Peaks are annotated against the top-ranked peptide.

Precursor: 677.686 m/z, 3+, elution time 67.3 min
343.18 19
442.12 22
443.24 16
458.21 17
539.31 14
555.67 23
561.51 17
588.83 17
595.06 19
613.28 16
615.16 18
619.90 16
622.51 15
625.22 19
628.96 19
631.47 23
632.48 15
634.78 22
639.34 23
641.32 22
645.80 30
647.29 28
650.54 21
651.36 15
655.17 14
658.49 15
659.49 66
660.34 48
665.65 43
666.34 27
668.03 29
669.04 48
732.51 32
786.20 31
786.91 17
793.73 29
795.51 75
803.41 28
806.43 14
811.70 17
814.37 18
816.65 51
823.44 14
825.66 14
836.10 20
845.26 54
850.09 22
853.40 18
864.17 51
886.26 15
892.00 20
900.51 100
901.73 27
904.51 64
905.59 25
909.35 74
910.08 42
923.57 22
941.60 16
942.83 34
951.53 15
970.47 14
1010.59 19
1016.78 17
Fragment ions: no assignments
Rank 1: unidentified

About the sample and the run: The material is from Granulicella sp. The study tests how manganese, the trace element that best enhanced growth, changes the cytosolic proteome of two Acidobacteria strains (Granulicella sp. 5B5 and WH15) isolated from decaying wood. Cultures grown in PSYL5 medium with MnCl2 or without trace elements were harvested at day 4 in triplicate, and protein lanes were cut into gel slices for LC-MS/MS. The sample: strain: 5B5; genome: CP046444; material: cells (cytosolic protein extract); time: day 4 of growth; medium: PSYL5 medium. Proteolysis: trypsin. Instrument: LTQ Orbitrap Velos, CID. MS2 resolution: low (0.5 m/z tolerance).